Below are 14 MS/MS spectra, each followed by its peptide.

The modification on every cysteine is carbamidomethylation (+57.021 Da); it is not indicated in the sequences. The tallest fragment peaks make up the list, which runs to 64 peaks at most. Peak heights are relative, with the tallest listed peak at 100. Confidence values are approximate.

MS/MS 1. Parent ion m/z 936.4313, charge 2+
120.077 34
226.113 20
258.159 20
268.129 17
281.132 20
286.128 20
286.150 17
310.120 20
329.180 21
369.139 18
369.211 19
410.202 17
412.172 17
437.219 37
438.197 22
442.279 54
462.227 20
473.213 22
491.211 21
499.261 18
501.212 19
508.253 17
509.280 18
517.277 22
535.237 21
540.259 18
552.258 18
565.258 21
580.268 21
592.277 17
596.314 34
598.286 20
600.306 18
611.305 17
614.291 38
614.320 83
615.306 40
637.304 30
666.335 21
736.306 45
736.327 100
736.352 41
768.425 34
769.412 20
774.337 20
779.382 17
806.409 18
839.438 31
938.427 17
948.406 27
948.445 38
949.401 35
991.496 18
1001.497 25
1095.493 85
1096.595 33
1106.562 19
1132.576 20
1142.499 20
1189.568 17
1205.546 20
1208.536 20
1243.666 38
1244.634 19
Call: DGLSYQIFPDPSDFDR (0.90)
Modified residues: none
Molecular formula: C84H118N20O29
Intensity explained: 17%
Peak identities: 268.13 = b3-H2O+, 437.22 = y3+, 736.33 = y6+, 948.41 = y8+, 1095.49 = y9+, 1208.54 = y10+

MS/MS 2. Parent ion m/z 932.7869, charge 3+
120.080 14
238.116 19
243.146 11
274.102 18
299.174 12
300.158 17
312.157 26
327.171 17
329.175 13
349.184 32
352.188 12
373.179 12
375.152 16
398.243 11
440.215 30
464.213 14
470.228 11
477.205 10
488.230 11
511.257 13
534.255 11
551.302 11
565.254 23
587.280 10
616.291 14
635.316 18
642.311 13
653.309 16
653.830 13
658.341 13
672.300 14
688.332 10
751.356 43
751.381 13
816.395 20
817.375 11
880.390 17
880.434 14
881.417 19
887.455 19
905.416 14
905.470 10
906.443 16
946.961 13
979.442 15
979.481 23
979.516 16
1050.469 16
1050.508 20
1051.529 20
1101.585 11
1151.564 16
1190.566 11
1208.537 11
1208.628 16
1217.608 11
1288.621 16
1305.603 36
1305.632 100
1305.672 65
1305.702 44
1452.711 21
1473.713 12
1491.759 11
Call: TSGELFAQAPVDQFPGTAVESVTDSSR (0.99)
Modified residues: none
Molecular formula: C120H186N32O45
Intensity explained: 49%
Peak identities: 120.08 = imm(F), 274.10 = int(SGE), 300.16 = int(GEL), 312.16 = int(PVD), 349.18 = y3+, 375.15 = b4+, 440.22 = int(PVDQ), 464.21 = y4+, 470.23 = b5-H2O+, 488.23 = b5+, 565.25 = y5+, 587.28 = int(PVDQF), 635.32 = b6+, 653.31 = y13++, 688.33 = b7-H2O+, 751.36 = y7+, 816.40 = b8-H2O+, 817.38 = b8-NH3+, 880.39 = y8+, 979.48 = y9+, 1050.51 = y10+, 1151.56 = y11+, 1190.57 = y12-H2O+, 1288.62 = y13-NH3+, 1305.63 = y13+, 1452.71 = y14+, 1473.71 = b14-H2O+

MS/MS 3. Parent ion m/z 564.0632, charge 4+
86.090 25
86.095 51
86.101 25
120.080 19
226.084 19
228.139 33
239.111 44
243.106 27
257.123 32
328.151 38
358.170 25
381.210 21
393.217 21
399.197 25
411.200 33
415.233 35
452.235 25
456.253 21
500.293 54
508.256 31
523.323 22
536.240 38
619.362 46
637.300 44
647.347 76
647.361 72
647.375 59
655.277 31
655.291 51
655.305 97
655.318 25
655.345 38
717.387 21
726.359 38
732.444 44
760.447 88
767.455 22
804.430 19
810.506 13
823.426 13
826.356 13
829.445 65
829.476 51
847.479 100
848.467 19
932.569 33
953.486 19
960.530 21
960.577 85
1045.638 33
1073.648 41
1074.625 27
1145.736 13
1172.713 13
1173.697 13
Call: RLETFLSLLVQNLAPAETHT (0.90)
Modified residues: none
Molecular formula: C101H165N27O31
Intensity explained: 45%
Peak identities: 86.10 = imm(L/I), 120.08 = imm(F), 239.11 = y2-H2O+, 257.12 = y2+, 328.15 = y6++, 358.17 = y3+, 415.23 = b7-H2O++, 619.36 = a5+, 637.30 = y6-H2O+, 647.35 = b5+, 655.31 = y6+, 732.44 = a6+, 760.45 = b6+, 829.45 = b7-H2O+, 847.48 = b7+, 953.49 = y9+, 1045.64 = a9+, 1073.65 = b9+, 1172.71 = b10+

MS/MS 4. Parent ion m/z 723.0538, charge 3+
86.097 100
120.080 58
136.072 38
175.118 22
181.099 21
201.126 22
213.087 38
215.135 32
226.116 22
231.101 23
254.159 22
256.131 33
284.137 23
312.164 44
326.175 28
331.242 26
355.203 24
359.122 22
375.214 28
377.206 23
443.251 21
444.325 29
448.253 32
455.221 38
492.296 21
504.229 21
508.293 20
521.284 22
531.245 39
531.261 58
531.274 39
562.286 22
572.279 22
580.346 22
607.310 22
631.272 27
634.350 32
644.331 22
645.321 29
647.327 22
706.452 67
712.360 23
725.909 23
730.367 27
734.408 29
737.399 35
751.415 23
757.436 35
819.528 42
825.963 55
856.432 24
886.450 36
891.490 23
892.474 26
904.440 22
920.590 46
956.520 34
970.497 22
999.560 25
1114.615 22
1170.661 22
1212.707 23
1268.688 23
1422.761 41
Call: SVIQACALLPDLEILPSGDR (0.90)
Modified residues: only the fixed ones
Molecular formula: C94H159N25O31S
Intensity explained: 16%
Peak identities: 86.10 = imm(L/I), 175.12 = y1+, 531.25 = y5+, 644.33 = y6+, 730.37 = b7+, 886.45 = y8+, 956.52 = b9+, 999.56 = y9+

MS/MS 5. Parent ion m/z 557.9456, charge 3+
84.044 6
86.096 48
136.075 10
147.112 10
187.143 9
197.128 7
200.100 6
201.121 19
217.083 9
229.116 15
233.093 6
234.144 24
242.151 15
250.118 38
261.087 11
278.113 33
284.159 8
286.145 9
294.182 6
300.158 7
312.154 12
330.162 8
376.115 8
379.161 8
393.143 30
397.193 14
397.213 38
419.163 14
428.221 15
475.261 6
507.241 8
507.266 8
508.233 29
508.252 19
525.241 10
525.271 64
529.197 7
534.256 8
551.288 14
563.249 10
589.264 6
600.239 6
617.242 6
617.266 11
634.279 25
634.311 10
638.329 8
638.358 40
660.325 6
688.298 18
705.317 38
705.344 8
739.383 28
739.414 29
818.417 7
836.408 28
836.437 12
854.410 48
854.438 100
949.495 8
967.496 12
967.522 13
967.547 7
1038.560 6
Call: NYDIGAALDTIQYSK (0.99)
Modified residues: none
Molecular formula: C74H114N18O26
Intensity explained: 66%
Peak identities: 84.04 = imm(Q-NH3), 86.10 = imm(L/I), 136.08 = imm(Y), 147.11 = y1+, 217.08 = int(DT), 234.14 = y2+, 242.15 = int(IQ), 250.12 = a2+, 261.09 = b2-NH3+, 278.11 = b2+, 300.16 = int(ALD), 376.12 = b3-NH3+, 379.16 = int(QYS), 393.14 = b3+, 397.21 = y3+, 475.26 = y8-H2O++, 507.27 = y4-H2O+, 508.23 = y4-NH3+, 525.27 = y4+, 563.25 = b5+, 617.27 = b6-NH3+, 634.28 = b6+, 638.36 = y5+, 688.30 = b7-NH3+, 705.32 = b7+, 739.41 = y6+, 818.42 = b8+, 836.41 = y7-H2O+, 854.44 = y7+, 949.50 = y8-H2O+, 967.52 = y8+, 1038.56 = y9+

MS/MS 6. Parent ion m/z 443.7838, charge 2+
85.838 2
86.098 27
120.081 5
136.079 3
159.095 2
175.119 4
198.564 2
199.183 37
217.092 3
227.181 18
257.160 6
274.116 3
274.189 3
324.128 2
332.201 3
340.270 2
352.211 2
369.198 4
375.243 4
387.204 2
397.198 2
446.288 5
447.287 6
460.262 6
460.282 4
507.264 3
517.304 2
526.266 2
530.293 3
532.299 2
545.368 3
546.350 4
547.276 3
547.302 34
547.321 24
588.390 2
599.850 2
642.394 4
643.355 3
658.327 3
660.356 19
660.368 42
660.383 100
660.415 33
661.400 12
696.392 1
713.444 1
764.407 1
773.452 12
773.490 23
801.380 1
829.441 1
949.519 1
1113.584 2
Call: ILLSWVR (0.99)
Modified residues: none
Molecular formula: C43H71N11O9
Intensity explained: 46%
Peak identities: 86.10 = imm(L/I), 175.12 = y1+, 199.18 = a2+, 257.16 = y2-NH3+, 274.19 = y2+, 387.20 = int(LSW), 460.26 = y3+, 547.30 = y4+, 643.36 = y5-NH3+, 660.38 = y5+, 773.45 = y6+

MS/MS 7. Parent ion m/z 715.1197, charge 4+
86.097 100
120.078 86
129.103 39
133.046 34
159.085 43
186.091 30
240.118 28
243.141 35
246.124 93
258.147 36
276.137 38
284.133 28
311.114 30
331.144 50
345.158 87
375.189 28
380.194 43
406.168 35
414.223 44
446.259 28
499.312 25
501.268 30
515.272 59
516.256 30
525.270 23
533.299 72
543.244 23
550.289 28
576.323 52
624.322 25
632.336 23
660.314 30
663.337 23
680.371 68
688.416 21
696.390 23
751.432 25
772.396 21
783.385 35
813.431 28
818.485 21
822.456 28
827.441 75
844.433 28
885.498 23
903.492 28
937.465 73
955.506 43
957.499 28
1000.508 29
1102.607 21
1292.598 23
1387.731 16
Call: GICIALGMSKPPANITMFQFFSGIEK (0.90)
Modified residues: only the fixed ones
Molecular formula: C130H205N31O35S3
Intensity explained: 32%
Peak identities: 86.10 = imm(L/I), 129.10 = y1-H2O+, 258.15 = y2-H2O+, 331.14 = b3+, 414.22 = y7++, 446.26 = y4+, 515.27 = b5+, 533.30 = y5+, 663.34 = y6-NH3+, 680.37 = y6+, 772.40 = y13-H2O++, 827.44 = y7+, 955.51 = y8+

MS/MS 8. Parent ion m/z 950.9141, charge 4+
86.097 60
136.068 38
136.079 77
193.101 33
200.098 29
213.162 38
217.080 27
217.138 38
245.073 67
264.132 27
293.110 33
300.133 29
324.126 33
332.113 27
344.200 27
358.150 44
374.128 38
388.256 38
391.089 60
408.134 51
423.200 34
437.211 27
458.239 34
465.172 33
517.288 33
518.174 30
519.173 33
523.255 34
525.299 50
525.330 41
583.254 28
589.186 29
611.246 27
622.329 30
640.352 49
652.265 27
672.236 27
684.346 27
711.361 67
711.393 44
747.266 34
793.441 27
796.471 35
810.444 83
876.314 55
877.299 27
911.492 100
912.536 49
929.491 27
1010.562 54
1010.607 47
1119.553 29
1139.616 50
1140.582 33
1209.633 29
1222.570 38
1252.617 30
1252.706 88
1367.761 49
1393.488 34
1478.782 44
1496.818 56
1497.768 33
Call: DCDPTTGETDDEGYEDEYVLEDLEVTVADHIQK (0.90)
Modified residues: only the fixed ones
Molecular formula: C159H238N38O68S
Intensity explained: 32%
Peak identities: 86.10 = imm(L/I), 388.26 = y3+, 391.09 = b3+, 423.20 = int(VADH), 589.19 = b5+, 622.33 = y5-H2O+, 640.35 = y5+, 672.24 = b6-H2O+, 747.27 = b7+, 810.44 = y7+, 876.31 = b8+, 911.49 = y8+, 1010.56 = y9+, 1139.62 = y10+, 1252.71 = y11+, 1393.49 = b13+

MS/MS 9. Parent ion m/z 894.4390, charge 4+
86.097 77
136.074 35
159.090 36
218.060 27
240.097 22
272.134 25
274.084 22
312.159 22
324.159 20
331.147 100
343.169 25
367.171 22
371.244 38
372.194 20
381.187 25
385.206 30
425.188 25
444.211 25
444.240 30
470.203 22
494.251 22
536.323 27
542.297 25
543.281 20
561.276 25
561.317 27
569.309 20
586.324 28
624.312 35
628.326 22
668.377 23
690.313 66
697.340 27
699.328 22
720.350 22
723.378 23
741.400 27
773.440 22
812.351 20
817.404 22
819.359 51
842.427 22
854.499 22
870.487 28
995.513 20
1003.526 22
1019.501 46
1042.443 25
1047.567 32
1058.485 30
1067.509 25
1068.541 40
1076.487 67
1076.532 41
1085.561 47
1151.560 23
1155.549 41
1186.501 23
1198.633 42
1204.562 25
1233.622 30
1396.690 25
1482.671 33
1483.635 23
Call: CGILPISQESLLLGDVAYYDYQGSLEEQEER (0.90)
Modified residues: only the fixed ones
Molecular formula: C156H240N38O56S
Intensity explained: 39%
Peak identities: 86.10 = imm(L/I), 136.07 = imm(Y), 218.06 = b2+, 272.13 = y4-H2O++, 331.15 = b3+, 444.24 = b4+, 561.28 = y4+, 690.31 = y5+, 723.38 = b7-H2O+, 741.40 = b7+, 819.36 = y6+, 1058.49 = y9-H2O+, 1067.51 = b10-H2O+, 1076.49 = y9+, 1085.56 = b10+, 1198.63 = b11+, 1204.56 = y10+, 1482.67 = y12+

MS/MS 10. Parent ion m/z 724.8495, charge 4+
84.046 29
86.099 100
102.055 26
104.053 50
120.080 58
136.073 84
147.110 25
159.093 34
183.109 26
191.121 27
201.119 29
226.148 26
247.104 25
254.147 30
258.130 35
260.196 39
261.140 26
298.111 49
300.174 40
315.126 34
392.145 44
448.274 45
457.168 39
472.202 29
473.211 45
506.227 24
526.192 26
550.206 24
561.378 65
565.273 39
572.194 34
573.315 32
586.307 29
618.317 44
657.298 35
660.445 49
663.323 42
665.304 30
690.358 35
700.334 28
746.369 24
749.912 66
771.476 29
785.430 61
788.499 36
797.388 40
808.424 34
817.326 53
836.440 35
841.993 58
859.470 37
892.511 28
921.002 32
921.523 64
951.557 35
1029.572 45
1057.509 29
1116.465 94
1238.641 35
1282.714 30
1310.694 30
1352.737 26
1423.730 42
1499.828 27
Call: LLEDFLQEGEEPDEDDAYQVLSTLK (0.90)
Modified residues: none
Molecular formula: C127H194N28O49
Intensity explained: 22%
Peak identities: 84.05 = imm(E-H2O), 86.10 = imm(L/I), 102.06 = imm(E), 120.08 = imm(F), 147.11 = y1+, 260.20 = y2+, 448.27 = y4+, 618.32 = b5+, 771.48 = y7-NH3+, 788.50 = y7+, 797.39 = y14++, 859.47 = b7+, 951.56 = y8+

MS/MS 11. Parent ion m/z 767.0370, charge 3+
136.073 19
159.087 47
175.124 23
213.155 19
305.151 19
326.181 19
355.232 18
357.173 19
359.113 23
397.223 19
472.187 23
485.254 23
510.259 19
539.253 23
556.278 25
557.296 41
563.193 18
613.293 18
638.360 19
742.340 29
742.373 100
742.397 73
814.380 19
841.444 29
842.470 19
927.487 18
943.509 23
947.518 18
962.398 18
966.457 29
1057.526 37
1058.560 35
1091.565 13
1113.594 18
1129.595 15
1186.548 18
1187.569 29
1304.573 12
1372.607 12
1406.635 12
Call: QLLPVCDTWEDTVWAYFR (0.90)
Modified residues: only the fixed ones
Molecular formula: C107H151N25O30S
Intensity explained: 32%
Peak identities: 355.23 = b3+, 472.19 = int(PVCD), 485.25 = y3+, 539.25 = y4-NH3+, 556.28 = y4+, 563.19 = int(CDTW), 742.37 = y5+, 841.44 = y6+, 1057.53 = y8+, 1186.55 = y9+, 1372.61 = y10+

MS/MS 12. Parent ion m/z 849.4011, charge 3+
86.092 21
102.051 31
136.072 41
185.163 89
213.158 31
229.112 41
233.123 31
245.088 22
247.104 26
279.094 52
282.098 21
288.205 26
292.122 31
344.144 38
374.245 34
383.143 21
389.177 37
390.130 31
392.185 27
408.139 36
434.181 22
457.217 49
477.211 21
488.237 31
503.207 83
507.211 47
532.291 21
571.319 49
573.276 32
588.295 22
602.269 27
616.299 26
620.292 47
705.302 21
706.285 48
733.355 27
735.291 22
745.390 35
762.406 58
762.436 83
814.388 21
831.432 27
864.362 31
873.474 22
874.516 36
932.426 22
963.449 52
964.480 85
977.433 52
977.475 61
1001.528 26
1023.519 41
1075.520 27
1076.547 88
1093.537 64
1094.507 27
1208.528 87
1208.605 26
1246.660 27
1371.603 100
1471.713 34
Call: LVEYDIDEVVYDEDSPYQNIK (0.90)
Modified residues: none
Molecular formula: C114H168N24O42
Intensity explained: 37%
Peak identities: 185.16 = a2+, 213.16 = b2+, 344.14 = int(DID), 374.25 = y3+, 390.13 = int(EYD-H2O), 408.14 = int(EYD), 507.21 = int(VEYD), 620.29 = b5+, 745.39 = y6-NH3+, 762.41 = y6+, 831.43 = y7-H2O+, 964.48 = y8+, 977.43 = b8+, 1075.52 = y9-H2O+, 1093.54 = y9+, 1208.53 = y10+, 1371.60 = y11+

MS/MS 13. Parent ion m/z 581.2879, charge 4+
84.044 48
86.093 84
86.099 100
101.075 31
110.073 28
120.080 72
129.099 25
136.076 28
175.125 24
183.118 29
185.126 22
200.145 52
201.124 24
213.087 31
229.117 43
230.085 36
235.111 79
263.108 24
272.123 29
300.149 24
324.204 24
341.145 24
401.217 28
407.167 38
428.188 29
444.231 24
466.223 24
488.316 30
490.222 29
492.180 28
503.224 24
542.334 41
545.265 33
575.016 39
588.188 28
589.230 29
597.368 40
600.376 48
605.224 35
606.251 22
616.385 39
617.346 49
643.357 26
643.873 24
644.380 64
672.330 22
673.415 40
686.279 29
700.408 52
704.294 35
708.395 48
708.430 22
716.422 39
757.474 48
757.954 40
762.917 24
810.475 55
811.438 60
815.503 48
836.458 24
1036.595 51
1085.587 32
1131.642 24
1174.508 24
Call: DFNDPSQDPDFTQVVELDLK (0.90)
Modified residues: none
Molecular formula: C102H152N24O38
Intensity explained: 22%
Peak identities: 86.10 = imm(L/I), 120.08 = imm(F), 235.11 = a2+, 263.11 = b2+, 428.19 = int(DPSQ), 488.32 = y4+, 492.18 = b4+, 589.23 = b5+, 617.35 = y5+, 716.42 = y6+, 815.50 = y7+

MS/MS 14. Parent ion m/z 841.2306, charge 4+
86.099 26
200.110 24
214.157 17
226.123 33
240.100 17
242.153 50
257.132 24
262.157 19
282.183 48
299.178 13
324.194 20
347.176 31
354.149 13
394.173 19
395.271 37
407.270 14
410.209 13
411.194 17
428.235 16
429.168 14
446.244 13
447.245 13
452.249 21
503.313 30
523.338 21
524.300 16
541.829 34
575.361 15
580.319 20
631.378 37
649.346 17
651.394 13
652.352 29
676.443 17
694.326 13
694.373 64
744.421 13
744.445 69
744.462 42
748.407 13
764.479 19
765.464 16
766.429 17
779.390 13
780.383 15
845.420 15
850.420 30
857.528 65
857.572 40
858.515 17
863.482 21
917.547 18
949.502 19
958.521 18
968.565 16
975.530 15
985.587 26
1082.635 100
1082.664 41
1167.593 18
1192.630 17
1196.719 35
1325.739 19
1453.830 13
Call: [-17.0265]-QVIQQNPALLPALLQQLGQENPQLLQQISR (0.90)
Modified residues: cyclisation to pyroglutamate on the N-terminus
Molecular formula: C149H249N43O45
Intensity explained: 36%
Peak identities: 86.10 = imm(L/I), 262.16 = y2+, 282.18 = int(PAL), 324.19 = b3+, 395.27 = int(PALL), 452.25 = b4+, 541.83 = y9++, 580.32 = b5+, 744.45 = y6+, 845.42 = b8-NH3+, 857.53 = y7+, 958.52 = b9-NH3+, 968.57 = y8-NH3+, 975.53 = b9+, 985.59 = y8+, 1082.64 = y9+, 1325.74 = y11+

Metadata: The sample under study is from Homo sapiens. Digest: trypsin. Instrument of acquisition: TripleTOF 5600.